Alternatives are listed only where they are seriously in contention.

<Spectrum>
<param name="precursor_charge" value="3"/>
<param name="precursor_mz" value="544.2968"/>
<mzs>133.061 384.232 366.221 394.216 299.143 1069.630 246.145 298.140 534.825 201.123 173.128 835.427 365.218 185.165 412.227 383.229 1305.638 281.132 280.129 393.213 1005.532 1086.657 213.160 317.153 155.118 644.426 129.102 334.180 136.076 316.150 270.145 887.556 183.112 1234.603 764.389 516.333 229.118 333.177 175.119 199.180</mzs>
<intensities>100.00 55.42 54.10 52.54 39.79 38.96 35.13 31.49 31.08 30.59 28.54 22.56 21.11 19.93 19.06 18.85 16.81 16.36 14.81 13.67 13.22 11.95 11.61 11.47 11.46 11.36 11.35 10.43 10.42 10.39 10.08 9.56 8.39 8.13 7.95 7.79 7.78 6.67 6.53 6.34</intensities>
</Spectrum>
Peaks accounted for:
175.12,y_1 +R
764.39,y_6
835.43,y_7 +A
1005.53,y_9 +GI
1234.60,y_11 +NN(+0.98)
1305.64,y_12 +A
213.16,b_2 +VL
185.17,a_2
Sequences that fit:
1. VLIANN(+0.98)GIAAVKC(+57.02)MR	75%
2. VLIAN(+0.98)NGIAAVKC(+57.02)MR	15%
Precursor neutral mass: 1629.869 Da

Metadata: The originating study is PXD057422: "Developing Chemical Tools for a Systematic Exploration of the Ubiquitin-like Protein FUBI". In terms of species, the sample is from Homo sapiens. The sample: strain: HEK293T; material: cell lysate pulldown; extract: neutravidin affinity pulldown. Digestion of the proteins employed trypsin. Mass spectrometer used: Orbitrap Exploris 480. Note that fragments of known charge are reported as if singly charged.